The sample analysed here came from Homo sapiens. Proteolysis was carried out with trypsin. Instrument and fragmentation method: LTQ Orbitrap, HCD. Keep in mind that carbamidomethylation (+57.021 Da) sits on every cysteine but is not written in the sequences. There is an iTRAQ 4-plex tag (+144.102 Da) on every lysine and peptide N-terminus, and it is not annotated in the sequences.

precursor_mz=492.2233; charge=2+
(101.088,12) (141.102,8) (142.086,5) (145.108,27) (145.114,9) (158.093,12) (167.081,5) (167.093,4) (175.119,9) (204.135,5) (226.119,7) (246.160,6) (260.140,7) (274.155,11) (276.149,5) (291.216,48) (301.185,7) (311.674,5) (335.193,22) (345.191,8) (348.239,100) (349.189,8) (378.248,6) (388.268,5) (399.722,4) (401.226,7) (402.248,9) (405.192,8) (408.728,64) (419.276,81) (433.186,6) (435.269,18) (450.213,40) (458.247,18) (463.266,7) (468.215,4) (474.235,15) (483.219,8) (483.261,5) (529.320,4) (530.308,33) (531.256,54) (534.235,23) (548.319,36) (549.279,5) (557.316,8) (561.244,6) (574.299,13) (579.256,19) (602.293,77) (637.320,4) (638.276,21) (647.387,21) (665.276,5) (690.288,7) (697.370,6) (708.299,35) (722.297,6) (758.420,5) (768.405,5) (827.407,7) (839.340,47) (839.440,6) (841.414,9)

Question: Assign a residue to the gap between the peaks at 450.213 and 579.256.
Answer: The step is 129.043; glutamate (E) has residue mass 129.043 and matches it.

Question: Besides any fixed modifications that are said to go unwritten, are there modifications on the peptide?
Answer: No, nothing to report.

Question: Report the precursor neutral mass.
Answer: Applying (m/z − 1.00728) × 2 yields 982.432 Da.

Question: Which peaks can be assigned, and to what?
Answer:
y1: 175.119
y4: 450.213
y5: 579.256
y6: 708.299
b1: 276.149
b2: 405.192
b3: 534.235
b4: 665.276
b5: 722.297
y1-NH3: 158.093
y4-NH3: 433.186
y5-H2O: 561.244
y6-H2O: 690.288
prec-H2O++: 483.219
tag ion: 145.108

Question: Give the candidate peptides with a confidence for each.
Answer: MEEMGSR
Confidence: confident, 99%
Alternatives: n/a

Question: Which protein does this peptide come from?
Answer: Apolipoprotein E (APOE, P02649), residues 236 to 242.